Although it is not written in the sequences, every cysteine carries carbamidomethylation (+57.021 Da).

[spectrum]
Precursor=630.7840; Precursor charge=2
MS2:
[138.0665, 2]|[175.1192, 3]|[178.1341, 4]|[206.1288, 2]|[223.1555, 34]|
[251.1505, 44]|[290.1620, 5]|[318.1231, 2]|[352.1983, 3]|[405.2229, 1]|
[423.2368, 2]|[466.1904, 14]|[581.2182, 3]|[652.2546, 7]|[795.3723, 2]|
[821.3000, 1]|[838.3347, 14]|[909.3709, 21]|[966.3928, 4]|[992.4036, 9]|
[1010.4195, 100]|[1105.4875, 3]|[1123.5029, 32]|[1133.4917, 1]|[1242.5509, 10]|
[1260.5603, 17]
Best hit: HLTAWADMCR - 99%
Modifications: only the fixed ones | Chemical formula: C53H81N17O15S2 | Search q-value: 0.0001 | From protein: Uncharacterized protein LOC113493393 (LOC113493393, A0A7E5VFT7) | Neutral mass: 1259.553 Da | Residues the ladder does not order: M8-C9
Peak identities:
y1 175.1192
a2 223.1555
b2 251.1505
y2-NH3 318.1231
b3 352.1983
b4-H2O 405.2229
b4 423.2368
y3 466.1904
y4 581.2182
y5 652.2546
b7 795.3723
y6-NH3 821.3000
y6 838.3347
y7 909.3709
y8-H2O 992.4036
y8 1010.4195
y9-H2O 1105.4875
y9 1123.5029
prec 1260.5603

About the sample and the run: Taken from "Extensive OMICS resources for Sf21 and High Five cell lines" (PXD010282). Organisms in this study: Spodoptera frugiperda and Trichoplusia ni. For digestion, trypsin was used. The peak lists were processed by MaxQuant, which moves fragments of known charge to their 1+ m/z.